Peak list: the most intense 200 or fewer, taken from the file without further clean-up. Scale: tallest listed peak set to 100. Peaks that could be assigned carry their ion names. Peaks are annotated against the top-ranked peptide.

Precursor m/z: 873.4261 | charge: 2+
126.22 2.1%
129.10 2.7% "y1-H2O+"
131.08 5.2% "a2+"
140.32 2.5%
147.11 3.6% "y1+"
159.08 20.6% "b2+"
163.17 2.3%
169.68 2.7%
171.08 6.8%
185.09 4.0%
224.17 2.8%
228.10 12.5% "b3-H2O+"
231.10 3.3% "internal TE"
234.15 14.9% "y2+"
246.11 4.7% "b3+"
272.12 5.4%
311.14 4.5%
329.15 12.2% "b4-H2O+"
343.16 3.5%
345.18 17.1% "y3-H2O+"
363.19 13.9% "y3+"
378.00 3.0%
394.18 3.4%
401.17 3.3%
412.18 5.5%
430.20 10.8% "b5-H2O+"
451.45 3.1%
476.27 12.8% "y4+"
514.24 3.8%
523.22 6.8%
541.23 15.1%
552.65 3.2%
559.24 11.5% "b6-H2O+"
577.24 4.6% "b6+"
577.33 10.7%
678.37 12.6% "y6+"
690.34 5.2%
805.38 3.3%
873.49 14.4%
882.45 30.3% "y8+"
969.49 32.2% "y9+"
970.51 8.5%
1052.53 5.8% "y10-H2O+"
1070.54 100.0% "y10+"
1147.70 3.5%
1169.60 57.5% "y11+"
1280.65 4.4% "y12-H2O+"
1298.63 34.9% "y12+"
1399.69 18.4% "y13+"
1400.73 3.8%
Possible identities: {"SASTTEVTSGFTTIESK": "secure, 99%"}
Source protein: Uncharacterized protein LOC113500622 (LOC113500622, A0A7E5WAQ2)
Order not fixed by the main ion series: S1-A2, G10-F11

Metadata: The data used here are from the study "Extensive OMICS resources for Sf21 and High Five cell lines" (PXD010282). The study's record names Spodoptera frugiperda and Trichoplusia ni. Sample details: strain: High Five; material: cells; extract: tryptic peptides, high pH reversed-phase prefractionated; method: MaxQuant Andromeda peak list, HCD FTMS. enzyme=trypsin. Processing: isotope clusters collapsed and converted to charge 1; other peaks left as measured.